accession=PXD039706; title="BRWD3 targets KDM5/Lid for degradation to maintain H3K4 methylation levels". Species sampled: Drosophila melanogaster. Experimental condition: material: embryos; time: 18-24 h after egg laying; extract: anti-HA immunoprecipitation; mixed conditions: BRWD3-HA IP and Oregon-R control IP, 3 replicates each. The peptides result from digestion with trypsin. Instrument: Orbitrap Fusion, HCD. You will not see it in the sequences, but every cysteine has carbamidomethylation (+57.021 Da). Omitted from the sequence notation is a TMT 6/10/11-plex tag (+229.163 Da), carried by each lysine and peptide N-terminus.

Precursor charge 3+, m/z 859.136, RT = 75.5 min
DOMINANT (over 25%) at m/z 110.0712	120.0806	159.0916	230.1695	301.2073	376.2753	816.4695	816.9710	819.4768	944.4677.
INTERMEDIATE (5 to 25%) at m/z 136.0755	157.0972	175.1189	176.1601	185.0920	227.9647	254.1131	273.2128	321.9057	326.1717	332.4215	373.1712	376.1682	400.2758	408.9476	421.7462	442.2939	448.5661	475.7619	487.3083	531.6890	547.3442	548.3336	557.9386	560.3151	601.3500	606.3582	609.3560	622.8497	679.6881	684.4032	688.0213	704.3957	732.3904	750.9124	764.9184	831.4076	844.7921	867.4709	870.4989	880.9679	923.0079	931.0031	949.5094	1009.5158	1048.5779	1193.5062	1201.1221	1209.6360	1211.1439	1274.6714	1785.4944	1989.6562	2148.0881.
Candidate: AVSNMPDKPEVIFELNTGR
Certainty: 99%
Lower-ranked matches: nothing close
PTMs: only the fixed ones
Theoretical neutral mass: 2574.3882 Da
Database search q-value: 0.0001
From protein: DE-cadherin (shg, Q24298)
Taxon: Drosophila melanogaster
Neutral mass: 2574.386 Da
Order taken from the database: P6-D7, P9-E10, F13-E14, L15-G18
Explained peaks:
m/z 120.0806: imm F
m/z 175.1189: y1
m/z 230.1695: tag ion
m/z 273.2128: a1
m/z 301.2073: b1
m/z 326.1717: internal PEV
m/z 400.2758: b2
m/z 487.3083: b3
m/z 560.3151: y5
m/z 601.3500: b4
m/z 704.3957: a5
m/z 732.3904: b5
m/z 816.4695: y12^2+
m/z 816.9710: y12^2+ iso1
m/z 870.4989: b12^2+
m/z 944.4677: b7
m/z 949.5094: y8
m/z 1048.5779: y9
m/z 1274.6714: y11